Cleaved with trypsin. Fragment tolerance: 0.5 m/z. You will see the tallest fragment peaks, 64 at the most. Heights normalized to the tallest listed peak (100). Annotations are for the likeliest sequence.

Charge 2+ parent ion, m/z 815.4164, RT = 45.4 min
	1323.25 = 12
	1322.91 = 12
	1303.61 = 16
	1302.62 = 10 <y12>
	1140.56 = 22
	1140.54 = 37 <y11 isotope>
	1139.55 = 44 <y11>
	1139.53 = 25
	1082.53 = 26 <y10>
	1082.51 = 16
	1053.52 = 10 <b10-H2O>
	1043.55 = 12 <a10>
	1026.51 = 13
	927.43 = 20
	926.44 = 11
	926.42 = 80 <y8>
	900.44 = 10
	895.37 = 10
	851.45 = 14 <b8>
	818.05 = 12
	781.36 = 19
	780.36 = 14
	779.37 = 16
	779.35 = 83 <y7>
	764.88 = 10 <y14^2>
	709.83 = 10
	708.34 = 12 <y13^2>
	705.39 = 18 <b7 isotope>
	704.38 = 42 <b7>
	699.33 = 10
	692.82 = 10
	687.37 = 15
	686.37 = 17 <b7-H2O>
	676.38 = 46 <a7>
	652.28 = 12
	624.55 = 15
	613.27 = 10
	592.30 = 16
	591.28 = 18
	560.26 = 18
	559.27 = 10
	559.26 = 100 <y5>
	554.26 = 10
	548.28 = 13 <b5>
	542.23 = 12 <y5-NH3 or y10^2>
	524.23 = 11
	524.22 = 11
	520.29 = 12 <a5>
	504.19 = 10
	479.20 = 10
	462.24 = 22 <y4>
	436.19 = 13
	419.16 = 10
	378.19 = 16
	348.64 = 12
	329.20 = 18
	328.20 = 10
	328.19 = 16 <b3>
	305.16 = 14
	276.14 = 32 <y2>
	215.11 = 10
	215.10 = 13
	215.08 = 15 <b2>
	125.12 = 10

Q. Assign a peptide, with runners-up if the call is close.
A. TLLYGGVFGYPADTR [0.99]